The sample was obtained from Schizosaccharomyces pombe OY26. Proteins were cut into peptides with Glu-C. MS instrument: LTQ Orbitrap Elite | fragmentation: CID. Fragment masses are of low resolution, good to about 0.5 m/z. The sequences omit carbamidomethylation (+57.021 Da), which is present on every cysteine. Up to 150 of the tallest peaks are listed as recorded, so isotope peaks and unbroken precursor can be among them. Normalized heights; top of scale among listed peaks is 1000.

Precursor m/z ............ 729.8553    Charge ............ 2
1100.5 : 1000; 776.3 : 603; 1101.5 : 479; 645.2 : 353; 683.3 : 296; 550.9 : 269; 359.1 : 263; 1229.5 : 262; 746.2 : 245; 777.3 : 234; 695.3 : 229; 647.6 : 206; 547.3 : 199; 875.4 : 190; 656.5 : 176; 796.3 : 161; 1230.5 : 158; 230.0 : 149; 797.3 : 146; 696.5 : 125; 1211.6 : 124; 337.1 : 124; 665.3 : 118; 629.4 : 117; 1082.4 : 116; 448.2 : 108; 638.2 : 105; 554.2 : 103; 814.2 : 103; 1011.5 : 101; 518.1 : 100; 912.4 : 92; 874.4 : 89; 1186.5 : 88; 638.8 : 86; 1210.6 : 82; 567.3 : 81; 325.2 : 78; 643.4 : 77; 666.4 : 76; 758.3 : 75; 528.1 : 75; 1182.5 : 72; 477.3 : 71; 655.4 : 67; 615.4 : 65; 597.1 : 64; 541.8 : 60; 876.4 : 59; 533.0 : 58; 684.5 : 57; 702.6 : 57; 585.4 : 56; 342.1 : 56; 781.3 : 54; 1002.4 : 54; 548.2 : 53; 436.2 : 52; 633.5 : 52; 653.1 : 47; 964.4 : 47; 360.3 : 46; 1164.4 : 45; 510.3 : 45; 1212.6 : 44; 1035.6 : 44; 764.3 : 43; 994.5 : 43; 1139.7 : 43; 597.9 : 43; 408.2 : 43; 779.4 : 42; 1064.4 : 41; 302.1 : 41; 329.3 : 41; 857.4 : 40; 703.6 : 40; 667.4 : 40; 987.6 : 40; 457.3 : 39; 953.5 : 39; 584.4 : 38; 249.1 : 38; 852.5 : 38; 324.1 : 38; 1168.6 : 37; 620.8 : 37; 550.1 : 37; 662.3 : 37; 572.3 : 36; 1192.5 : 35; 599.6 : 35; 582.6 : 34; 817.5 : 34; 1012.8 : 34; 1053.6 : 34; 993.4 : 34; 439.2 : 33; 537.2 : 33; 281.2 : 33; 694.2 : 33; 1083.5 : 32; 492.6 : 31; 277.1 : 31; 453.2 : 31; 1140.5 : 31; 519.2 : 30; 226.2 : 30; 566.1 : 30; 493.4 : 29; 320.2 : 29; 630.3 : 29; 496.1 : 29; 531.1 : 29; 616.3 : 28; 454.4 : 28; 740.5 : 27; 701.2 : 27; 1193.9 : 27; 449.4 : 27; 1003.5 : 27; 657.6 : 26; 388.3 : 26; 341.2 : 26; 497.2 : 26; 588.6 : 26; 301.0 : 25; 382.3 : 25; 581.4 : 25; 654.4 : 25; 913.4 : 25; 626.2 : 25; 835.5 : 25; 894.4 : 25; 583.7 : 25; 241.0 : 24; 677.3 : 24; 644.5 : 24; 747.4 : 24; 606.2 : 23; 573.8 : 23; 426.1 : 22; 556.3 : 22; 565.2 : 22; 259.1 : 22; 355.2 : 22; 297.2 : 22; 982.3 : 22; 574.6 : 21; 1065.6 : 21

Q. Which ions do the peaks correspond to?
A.
y2 +TE	249.1
y3 +A	320.2
y4 +K	448.2
y5 +V	547.3
y6 +D	662.3
y8 +GG	776.3
y9 +V	875.4
y11 +PQ	1100.5
y11²⁺	550.9
y12 +E	1229.5
b2 +TQ	230.0
b3 +E	359.1
b6 +PQV	683.3
b8 +GG	797.3
b9 +D	912.4
b10 +V	1011.5
b12 +KA	1210.6
b13²⁺ +T	656.5
y3-H2O	302.1
y6-NH3	645.2
y8-H2O	758.3
y9-H2O	857.4
y11-H2O	1082.4
y12-H2O	1211.6
b3-NH3	342.1
b4-NH3	439.2
b6-H2O	665.3
b9-H2O	894.4
b10-H2O	993.4
b12-H2O	1192.5
y5 isotope	548.2
b6 isotope	684.5
y8 isotope	777.3
y9 isotope	876.4
b9 isotope	913.4
y11 isotope	1101.5
y12 isotope	1230.5

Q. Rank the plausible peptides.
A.
#1 TQEPQVGGDVKATE (very high)

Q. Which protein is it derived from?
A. Protein app1 (app1, Q9P7E8), residues 708 to 721.

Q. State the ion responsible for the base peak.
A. Ion: y11. m/z: 1100.5. Corresponds to the last 11 residues (PQVGGDVKATE), charge 1+.

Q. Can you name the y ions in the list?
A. y2, y3, y4, y5, y6, y8, y9, y11 and y12.